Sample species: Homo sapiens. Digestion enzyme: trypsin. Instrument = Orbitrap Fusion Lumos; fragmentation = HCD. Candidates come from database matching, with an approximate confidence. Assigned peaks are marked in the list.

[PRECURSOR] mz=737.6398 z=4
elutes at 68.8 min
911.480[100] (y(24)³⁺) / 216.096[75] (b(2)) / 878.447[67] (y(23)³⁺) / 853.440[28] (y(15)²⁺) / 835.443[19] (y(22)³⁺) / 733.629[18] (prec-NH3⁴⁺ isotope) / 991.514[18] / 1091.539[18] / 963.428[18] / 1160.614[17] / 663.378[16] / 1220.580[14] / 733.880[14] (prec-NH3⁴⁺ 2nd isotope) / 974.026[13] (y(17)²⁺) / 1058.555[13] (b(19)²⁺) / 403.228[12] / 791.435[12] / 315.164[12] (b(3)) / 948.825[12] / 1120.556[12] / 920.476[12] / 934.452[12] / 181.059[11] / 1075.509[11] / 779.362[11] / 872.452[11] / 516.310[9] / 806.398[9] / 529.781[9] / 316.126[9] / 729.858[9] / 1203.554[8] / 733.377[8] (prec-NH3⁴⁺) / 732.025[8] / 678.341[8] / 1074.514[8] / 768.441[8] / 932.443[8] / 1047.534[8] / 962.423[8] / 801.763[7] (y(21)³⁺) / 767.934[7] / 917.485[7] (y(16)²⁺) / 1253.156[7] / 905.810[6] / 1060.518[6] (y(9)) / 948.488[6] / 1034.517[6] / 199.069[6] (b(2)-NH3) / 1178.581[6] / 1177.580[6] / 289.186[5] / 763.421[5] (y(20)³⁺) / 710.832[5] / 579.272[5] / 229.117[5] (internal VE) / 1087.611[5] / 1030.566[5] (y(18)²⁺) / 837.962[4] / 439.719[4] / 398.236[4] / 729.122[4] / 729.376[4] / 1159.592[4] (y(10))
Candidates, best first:
#1 SQVETDDLILKPGVVH[Carbamidomethyl]VIDVDRGEEK [35%]
#2 anything else [65%]